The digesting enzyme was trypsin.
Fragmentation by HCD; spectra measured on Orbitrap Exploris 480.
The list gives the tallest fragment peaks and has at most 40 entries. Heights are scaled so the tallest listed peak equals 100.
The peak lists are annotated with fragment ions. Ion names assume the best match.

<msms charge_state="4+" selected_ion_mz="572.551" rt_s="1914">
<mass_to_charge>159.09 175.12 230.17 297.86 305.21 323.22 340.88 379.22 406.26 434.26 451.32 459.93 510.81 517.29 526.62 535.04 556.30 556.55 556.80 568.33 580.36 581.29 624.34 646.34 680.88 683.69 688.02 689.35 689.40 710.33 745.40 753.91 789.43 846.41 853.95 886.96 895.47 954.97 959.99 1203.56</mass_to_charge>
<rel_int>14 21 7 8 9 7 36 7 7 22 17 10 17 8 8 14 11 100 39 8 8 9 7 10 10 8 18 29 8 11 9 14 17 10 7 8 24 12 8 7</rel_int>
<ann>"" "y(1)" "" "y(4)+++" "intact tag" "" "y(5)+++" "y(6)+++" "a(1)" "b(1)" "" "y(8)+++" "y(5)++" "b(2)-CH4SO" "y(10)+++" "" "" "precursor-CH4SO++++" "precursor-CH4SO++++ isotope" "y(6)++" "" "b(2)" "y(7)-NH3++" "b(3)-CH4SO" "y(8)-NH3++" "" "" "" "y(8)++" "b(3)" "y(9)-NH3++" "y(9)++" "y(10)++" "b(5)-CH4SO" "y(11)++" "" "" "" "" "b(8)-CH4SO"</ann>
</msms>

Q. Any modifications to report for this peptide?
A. Yes, this peptide carries a TMTpro tag on the N-terminus, oxidation on M2 and a TMTpro tag on K11.

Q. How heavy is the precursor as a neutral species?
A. 2286.175 Da, obtained as 4 × (m/z − 1.00728).

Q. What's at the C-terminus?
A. Residue: arginine (R).

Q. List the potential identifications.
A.
#1 (tmtpro)-EM(ox)EAELEDERK(tmtpro)QR	almost certain

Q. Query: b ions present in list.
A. b1, b2 and b3.

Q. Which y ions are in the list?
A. y1, y4, y5, y6, y8, y9, y10 and y11.

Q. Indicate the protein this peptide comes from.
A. Myosin-9 (MYH9, P35579), residues 1593 to 1605.

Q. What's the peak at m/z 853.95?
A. The signal at m/z 853.95 corresponds to y(11)++, namely the last 11 residues (EAELEDERKQR), charge 2+.